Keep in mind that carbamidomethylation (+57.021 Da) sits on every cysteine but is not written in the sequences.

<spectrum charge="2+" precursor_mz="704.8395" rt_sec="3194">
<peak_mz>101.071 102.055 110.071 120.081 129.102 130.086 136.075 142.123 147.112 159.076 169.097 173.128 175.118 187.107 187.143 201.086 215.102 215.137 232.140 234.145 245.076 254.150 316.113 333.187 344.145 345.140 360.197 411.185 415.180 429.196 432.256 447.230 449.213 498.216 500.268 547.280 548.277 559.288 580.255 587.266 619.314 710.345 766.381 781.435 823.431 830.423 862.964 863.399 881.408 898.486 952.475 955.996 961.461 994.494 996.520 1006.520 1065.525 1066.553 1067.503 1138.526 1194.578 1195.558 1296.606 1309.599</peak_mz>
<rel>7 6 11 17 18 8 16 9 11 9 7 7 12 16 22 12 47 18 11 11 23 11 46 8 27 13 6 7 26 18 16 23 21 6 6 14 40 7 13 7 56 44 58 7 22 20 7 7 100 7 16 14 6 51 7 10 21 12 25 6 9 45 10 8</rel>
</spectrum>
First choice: VDEALDFATSQGR, confident, 99%
Modified residues: none
Precursor mass error: +1.0 ppm
Share of listed intensity explained: 55%
Backbone bonds with an ion: 12 of 12
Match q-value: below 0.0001
From protein: Leukotriene A(4) hydrolase (A0A7M7G9D0)
Protein positions: 591-603
Protein's organism: Nasonia vitripennis
Neutral mass: 1407.664 Da
Residues whose order the peaks leave open: none
Explained peaks:
  881.408 y8
  766.381 y7
  619.314 y6
  994.494 y9
  215.102 b2
  316.113 internal DEA
  548.277 y5
  344.145 b3
  415.180 b4
  447.230 y4
  245.076 internal DE
  1065.525 y10
  429.196 internal DEAL
  120.081 imm(F)
  187.107 a2
  175.118 y1
  201.086 internal EA
  232.140 y2
  1194.578 y11
  1309.599 y12
  101.071 imm(Q)
  863.399 y8-H2O
  102.055 imm(E)
  360.197 y3

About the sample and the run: Source species: Nasonia vitripennis. The digestion used trypsin. Which instrument? Q Exactive HF.